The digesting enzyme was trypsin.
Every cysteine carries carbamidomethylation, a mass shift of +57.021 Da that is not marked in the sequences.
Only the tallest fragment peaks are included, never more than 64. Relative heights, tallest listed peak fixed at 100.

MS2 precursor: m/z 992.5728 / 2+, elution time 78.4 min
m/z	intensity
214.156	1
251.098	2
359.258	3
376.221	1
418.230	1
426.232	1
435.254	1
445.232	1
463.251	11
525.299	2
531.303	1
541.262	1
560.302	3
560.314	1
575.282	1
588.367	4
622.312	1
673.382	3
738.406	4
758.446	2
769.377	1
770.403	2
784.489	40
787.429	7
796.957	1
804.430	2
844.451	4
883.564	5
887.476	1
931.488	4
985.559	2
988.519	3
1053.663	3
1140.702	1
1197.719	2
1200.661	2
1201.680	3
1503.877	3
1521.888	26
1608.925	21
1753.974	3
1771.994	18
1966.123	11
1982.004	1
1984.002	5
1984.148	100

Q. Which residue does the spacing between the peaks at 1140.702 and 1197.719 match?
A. That is a gap of 57.017, so it matches glycine (G) (residue mass 57.021).

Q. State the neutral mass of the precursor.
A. Using (m/z − 1.00728) × 2, the mass is 1983.131 Da.

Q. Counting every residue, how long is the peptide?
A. Peptide length = 19 residues.

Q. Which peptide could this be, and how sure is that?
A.
1) LVYSPLNGSGLVPVTQVLK (near certain, 99%)

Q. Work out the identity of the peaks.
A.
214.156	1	?
251.098	2	?
359.258	3	?
376.221	1	b3
418.230	1	?
426.232	1	int PVTQ
435.254	1	?
445.232	1	?
463.251	11	b4
525.299	2	int PVTQV
531.303	1	?
541.262	1	?
560.302	3	b5
560.314	1	?
575.282	1	?
588.367	4	y5
622.312	1	?
673.382	3	b6
738.406	4	?
758.446	2	?
769.377	1	?
770.403	2	b7-NH3
784.489	40	y7
787.429	7	b7
796.957	1	?
804.430	2	?
844.451	4	b8
883.564	5	y8
887.476	1	?
931.488	4	b9
985.559	2	?
988.519	3	b10
1053.663	3	y10
1140.702	1	y11
1197.719	2	y12
1200.661	2	b12
1201.680	3	?
1503.877	3	y15-H2O
1521.888	26	y15
1608.925	21	y16
1753.974	3	y17-H2O
1771.994	18	y17
1966.123	11	?
1982.004	1	?
1984.002	5	?
1984.148	100	prec

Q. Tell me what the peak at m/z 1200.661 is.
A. Ion b12 is the peak at m/z 1200.661: the first 12 residues (LVYSPLNGSGLV), charge 1+.